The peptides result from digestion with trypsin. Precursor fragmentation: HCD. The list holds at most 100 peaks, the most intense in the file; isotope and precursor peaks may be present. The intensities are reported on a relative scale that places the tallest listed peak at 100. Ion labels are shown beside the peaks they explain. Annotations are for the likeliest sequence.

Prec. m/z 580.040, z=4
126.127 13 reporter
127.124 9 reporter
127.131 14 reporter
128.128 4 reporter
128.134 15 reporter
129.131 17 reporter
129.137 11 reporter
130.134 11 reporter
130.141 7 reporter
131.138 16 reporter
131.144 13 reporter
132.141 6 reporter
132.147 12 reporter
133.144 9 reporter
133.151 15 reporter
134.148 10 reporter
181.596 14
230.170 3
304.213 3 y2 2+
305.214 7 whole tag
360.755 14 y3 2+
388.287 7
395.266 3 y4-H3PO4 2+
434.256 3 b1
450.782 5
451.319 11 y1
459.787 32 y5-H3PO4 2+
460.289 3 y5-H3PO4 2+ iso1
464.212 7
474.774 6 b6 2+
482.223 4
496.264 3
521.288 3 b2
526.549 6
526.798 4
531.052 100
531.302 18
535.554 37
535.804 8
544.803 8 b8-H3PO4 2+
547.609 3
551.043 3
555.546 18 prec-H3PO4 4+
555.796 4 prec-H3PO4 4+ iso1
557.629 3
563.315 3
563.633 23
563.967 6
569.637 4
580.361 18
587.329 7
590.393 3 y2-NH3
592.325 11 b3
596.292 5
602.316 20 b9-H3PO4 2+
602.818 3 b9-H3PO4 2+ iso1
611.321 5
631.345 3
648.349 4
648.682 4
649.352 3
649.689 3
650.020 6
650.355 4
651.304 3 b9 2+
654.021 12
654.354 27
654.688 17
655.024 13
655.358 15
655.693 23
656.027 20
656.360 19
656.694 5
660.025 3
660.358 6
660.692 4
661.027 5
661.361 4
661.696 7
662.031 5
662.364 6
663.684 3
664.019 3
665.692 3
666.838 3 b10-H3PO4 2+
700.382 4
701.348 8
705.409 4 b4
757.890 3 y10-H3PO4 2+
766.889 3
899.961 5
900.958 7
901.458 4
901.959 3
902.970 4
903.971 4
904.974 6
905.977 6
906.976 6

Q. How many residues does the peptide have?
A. Its length is 14 residues.

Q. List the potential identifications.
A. [TMTpro]-ESALSRAS[Phospho]DES[Phospho]LRK[TMTpro]
Probability: 0.98

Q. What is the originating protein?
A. Sodium-dependent phosphate transporter 2 (Slc20a2, Q80UP8), residues 249 to 262.

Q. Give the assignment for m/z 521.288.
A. The signal at m/z 521.288 corresponds to b2, namely the first 2 residues (ES), charge 1+.

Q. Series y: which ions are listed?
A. y1, y2 and y3.

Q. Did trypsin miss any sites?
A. The number of missed sites is 2: after R6 and R13.